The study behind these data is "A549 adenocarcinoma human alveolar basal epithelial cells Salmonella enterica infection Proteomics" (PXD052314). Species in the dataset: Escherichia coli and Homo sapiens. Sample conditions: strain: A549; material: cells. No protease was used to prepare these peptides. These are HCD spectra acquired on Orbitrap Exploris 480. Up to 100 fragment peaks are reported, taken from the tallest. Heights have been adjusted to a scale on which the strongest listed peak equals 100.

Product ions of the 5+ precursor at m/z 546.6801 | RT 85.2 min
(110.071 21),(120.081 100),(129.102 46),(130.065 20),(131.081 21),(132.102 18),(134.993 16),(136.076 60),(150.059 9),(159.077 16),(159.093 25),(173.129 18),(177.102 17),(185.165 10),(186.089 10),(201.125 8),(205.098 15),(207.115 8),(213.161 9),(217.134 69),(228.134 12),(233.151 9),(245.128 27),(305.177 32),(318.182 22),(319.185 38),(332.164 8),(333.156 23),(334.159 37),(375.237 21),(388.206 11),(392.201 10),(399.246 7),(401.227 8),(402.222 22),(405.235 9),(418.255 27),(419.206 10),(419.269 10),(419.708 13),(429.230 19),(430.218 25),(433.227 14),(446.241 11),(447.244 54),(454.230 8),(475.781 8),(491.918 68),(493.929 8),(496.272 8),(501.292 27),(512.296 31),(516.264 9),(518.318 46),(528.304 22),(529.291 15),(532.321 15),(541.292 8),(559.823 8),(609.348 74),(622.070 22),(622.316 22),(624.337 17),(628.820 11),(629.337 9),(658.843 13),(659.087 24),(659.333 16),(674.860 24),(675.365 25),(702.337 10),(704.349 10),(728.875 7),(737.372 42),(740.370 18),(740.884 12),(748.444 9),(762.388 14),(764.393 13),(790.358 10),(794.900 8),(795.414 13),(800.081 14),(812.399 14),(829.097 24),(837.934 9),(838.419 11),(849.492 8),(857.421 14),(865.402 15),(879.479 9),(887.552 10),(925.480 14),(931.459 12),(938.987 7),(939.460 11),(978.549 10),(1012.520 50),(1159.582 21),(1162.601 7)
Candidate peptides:
  PFSLLRGPSWDPFRDWYPHSRL - 90%
Elemental formula: C130H181N35O31 | Calculated monoisotopic mass: 2728.3663 Da | Cleavages seen: 10 of 21 | Residues the ladder does not order: P1-F2, L5-P8, S9-W10, P12-Y17, S20-R21
Annotated peaks:
imm(F): 120.081
y5: 609.348
a2: 217.134
y11^3: 491.918
imm(Y): 136.076
y11^2: 737.372
y5^2: 305.177
y4: 512.296
b2: 245.128
imm(W): 159.093
y20^3: 829.097
y3: 375.237
imm(H): 110.071
y1: 132.102
internal PFRDWY: 865.402
y19^3: 800.081
y18^3: 762.388
y14^2: 931.459
b11^2: 628.820
internal FRD: 419.206
internal PFRDW: 702.337
b3: 332.164
y12^2: 794.900